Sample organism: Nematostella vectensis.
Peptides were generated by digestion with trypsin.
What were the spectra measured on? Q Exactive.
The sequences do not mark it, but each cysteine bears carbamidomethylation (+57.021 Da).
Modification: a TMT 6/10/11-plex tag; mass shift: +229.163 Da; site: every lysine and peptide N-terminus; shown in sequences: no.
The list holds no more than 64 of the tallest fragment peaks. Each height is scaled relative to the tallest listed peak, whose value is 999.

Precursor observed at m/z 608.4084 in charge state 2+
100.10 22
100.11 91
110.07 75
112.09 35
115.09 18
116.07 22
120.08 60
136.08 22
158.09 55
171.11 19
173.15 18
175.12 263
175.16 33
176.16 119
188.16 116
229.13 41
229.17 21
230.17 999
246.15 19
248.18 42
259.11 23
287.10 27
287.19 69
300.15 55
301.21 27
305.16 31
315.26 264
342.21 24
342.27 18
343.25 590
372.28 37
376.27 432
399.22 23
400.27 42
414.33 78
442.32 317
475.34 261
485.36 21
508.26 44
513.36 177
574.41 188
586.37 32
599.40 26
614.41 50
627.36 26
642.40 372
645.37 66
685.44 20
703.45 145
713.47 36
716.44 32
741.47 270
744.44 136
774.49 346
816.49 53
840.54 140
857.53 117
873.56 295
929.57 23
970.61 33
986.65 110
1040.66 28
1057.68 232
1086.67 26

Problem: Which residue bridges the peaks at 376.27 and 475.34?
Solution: Here the gap is 99.07, a match for valine (V) with its residue mass of 99.07.

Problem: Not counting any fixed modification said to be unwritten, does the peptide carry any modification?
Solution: No, there is none to report.

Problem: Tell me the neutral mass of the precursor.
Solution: 1214.802 Da; that is (m/z − 1.00728) times 2.

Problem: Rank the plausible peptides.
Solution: LVAEVVK
Certainty: very strong, 99%

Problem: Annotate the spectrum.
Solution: 171.11 internal VA; 230.17 cleaved tag; 300.15 internal VAE; 315.26 a1; 343.25 b1; 376.27 y1; 399.22 internal VAEV; 414.33 a2; 442.32 b2; 475.34 y2; 485.36 a3; 513.36 b3; 574.41 y3; 599.40 parent-18^2+; 614.41 a4; 642.40 b4; 685.44 y4-18; 703.45 y4; 713.47 a5; 741.47 b5; 774.49 y5; 840.54 b6; 873.56 y6

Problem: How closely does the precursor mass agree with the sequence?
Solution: The calculated m/z equals 608.4075; accordingly, the error equals +1.5 ppm.

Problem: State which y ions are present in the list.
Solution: y1, y2, y3, y4, y5 and y6.